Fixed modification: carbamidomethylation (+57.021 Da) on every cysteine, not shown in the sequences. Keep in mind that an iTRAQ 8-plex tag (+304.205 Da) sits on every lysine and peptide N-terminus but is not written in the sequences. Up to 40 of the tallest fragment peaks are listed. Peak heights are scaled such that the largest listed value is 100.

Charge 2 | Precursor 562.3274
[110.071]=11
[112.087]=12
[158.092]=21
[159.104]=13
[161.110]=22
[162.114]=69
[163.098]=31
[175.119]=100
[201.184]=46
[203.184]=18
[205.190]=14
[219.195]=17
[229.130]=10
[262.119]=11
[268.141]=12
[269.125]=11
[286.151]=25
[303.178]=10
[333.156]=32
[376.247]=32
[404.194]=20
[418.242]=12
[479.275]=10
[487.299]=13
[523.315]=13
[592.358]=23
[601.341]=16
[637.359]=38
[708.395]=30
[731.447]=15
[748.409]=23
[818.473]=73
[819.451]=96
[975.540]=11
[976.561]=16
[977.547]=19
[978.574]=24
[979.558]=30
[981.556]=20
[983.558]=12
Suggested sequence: AFNAIQR 99%
Modified residues: only the fixed ones | Calculated mass: 1122.6452 Da | Mass error: -4.4 ppm | Cleavages seen: 6 of 6 | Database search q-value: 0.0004 | Taxon: Phaeodactylum tricornutum | Neutral mass: 1122.640 Da | Residues whose order the peaks leave open: none
Peak annotations: 175.119 [y1]; 303.178 [y2]; 487.299 [y4]; 601.341 [y5]; 748.409 [y6]; 376.247 [b1]; 523.315 [b2]; 637.359 [b3]; 708.395 [b4]; 158.092 [y1-NH3]; 286.151 [y2-NH3]; 333.156 [internal FNA]; 112.087 [imm R-NH3]

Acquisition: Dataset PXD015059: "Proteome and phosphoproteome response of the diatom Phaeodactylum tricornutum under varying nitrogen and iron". Organism(s): Phaeodactylum tricornutum. The sample was digested using trypsin. Instrument of acquisition: LTQ Orbitrap Velos.